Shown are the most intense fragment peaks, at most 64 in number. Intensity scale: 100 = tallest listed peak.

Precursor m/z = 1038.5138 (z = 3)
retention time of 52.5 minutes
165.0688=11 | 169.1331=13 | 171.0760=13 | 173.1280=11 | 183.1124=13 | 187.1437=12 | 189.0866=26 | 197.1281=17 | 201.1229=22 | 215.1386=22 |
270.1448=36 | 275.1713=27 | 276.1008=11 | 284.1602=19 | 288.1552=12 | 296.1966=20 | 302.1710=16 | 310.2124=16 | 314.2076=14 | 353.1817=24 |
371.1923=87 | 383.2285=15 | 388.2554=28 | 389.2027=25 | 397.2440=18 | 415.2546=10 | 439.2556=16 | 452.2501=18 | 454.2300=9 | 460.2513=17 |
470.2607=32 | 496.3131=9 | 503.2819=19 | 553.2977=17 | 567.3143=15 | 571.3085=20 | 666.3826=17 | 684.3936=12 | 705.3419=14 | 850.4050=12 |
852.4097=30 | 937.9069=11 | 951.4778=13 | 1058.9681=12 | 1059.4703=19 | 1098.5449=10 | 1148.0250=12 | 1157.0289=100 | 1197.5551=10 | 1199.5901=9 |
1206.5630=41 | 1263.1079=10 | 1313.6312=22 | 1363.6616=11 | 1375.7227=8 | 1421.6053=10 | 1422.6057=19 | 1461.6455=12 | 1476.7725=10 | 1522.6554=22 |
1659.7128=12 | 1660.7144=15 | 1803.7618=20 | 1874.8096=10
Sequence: STVTVTIVPVLEAGSHTC[Cysteinyl]TFVFSDDLGAK (fairly high)
Modified residues: cysteinylation on C18
Elemental formula: C136H217N33O46S2
Calculated mass: 3112.5097 Da
Matched intensity: 78%
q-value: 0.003
Precursor neutral mass: 3112.520 Da
What each peak is: 1157.0289 y21(2+); 371.1923 b4-18; 1206.5630 y22(2+); 270.1448 b3-18; 470.2607 b5-18; 852.4097 y8; 388.2554 y4; 275.1713 y3; 189.0866 b2; 389.2027 b4; 201.1229 y2-17; 1522.6554 y13; 215.1386 internal-TI; 1313.6312 y24(2+); 571.3085 b6-18; 1803.7618 y16; 296.1966 internal-VPV; 1059.4703 y19(2+) isotope; 503.2819 y5; 284.1602 internal-TVT-18; 197.1281 internal-VP; 302.1710 internal-TVT; 310.2124 internal-IVP; 439.2556 internal-PVLE; 1660.7144 y14 isotope; 567.3143 internal-PVLEAG; 314.2076 internal-VTI; 705.3419 y7; 951.4778 y9; 169.1331 internal-VP-28; 171.0760 b2-18; 1058.9681 y19(2+); 187.1437 internal-TI-28; 288.1552 b3; 684.3936 b7-18; 1148.0250 y21-18(2+); 1659.7128 y14; 937.9069 y17(2+); 1421.6053 y12; 415.2546 internal-TVTI; 1098.5449 y10; 1263.1079 y23(2+); 1197.5551 y22-18(2+); 1874.8096 y17; 1199.5901 y11

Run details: This sample is of Prevotella intermedia ATCC 25611 = DSM 20706 origin. Sample details: strain: ATCC 25611. Protein cleavage by trypsin. The measurements were made on Orbitrap Fusion Lumos.